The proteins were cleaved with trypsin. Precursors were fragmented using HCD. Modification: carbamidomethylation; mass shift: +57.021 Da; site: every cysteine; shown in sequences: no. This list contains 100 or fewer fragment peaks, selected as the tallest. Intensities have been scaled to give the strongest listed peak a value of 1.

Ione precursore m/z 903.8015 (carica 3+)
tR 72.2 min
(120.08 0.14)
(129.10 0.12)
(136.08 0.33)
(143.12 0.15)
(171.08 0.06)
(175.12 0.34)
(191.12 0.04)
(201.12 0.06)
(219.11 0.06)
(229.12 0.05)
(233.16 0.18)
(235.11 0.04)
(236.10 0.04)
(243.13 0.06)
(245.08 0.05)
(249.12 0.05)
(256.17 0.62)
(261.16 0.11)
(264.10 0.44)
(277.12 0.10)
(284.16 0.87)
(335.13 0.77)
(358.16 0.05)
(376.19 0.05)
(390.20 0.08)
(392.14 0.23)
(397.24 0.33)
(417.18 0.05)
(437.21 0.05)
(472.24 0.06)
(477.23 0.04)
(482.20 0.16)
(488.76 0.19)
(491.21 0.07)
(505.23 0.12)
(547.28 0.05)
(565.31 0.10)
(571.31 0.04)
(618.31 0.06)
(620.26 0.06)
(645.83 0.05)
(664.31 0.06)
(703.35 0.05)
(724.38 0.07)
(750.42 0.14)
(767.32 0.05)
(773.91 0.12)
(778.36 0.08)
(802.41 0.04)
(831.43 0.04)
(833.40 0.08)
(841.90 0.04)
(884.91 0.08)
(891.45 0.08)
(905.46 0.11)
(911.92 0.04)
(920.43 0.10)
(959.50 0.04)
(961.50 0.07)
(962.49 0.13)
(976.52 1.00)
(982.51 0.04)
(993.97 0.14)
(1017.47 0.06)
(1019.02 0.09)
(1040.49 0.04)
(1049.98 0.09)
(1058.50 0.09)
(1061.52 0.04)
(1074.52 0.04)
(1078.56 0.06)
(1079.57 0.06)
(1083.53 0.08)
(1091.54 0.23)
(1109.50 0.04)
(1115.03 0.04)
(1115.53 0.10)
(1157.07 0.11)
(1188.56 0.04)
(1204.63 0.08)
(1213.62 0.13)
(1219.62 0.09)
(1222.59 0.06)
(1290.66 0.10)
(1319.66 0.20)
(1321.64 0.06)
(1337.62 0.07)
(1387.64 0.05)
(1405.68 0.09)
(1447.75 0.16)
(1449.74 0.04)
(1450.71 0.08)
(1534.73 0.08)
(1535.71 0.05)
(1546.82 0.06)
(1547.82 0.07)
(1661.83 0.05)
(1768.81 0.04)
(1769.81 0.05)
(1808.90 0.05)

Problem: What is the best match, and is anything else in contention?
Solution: (+42.01)-AGILFEDIFDVKDIDPEGKKFDR
Estimated confidence: 99%

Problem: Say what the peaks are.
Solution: y8 (976.52), b3 (284.16), a3 (256.17), y1 (175.12), b4 (397.24), internal FED (392.14), y9 (1091.54), y11 (1319.66), y8++ (488.76), internal LF-CO (233.16), y12 (1447.75), Imm-F (120.08), y6 (750.42), y20++ (1213.62), internal LFED (505.23), y13++ (773.91), y19++ (1157.07), internal LF (261.16), internal FE (277.12), y4 (565.31), y17++ (1019.02), y18++ (1083.53), y10 (1204.63), internal LFE (390.20), y16++ (961.50), y13 iso1 (1547.82), internal DIFD (491.21), y12++ (724.38), internal KDID (472.24), y13 (1546.82), y3++ (219.11), b2 (171.08), internal DI-CO (201.12), internal DI (229.12), internal ED (245.08), internal DIF (376.19), y3 (437.21), internal FE-CO (249.12), y15 (1808.90), internal EDI (358.16), y9-NH3 (1074.52), y14++ (831.43), y8-NH3 (959.50)